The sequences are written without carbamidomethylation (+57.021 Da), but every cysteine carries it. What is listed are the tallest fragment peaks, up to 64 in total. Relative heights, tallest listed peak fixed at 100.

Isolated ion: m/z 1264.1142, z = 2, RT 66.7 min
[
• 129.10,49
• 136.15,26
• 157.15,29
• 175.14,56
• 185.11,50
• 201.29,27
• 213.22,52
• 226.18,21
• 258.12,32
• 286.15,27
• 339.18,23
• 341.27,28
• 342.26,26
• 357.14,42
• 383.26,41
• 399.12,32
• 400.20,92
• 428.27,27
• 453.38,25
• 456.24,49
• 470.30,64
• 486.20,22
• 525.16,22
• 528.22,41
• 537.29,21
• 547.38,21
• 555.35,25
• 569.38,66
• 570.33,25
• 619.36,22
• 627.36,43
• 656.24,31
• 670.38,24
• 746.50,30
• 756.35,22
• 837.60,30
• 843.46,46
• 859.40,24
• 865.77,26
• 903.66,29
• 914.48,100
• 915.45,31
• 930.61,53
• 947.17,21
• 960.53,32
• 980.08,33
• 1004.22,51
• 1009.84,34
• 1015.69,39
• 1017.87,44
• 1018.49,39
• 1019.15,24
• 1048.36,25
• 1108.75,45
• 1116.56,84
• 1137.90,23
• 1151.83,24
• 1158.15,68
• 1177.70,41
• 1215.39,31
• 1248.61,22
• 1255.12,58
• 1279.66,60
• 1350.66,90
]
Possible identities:
#1 IVVGEAVEGWHAYSDASEVQPQR (prob. 0.99)
Chemical formula: C111H167N31O37 | Precursor mass error: -0.0 ppm | Intensity explained: 58% | From protein: AMP-dependent synthetase and ligase (MSMEG_5650, A0R3Z5) | Residues: 164-186 | Protein's organism: Mycolicibacterium smegmatis | Observed mass: 2526.214 Da
Interpreted peaks:
914.48,y8
400.20,y3
1350.66,y12
1116.56,y10
1158.15,y21(2+)
569.38,b6
470.30,a5
1279.66,y11
1255.12,precursor-18(2+)
175.14,y1
930.61,y16(2+)
213.22,b2
185.11,a2
843.46,y7
1108.75,y20(2+)
627.36,y5
1177.70,b11
528.22,y4
1015.69,y18(2+)
980.08,y17(2+)
915.45,y8 13C
837.60,y14(2+)
157.15,y1-18
341.27,a4
286.15,y2-17
136.15,immonium Y
570.33,b6 13C
1248.61,b12
756.35,y6

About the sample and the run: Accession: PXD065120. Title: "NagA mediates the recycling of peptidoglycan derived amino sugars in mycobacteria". Species: Mycolicibacterium smegmatis. Sample details: material: whole cells; medium: Middlebrook 7H9; time: mid-exponential phase (OD600 0.8); genotype: nagA deletion mutant. The proteins had been digested by trypsin. The experiment used Orbitrap Fusion as its mass spectrometer. Fragment m/z values are accurate only to about 0.5.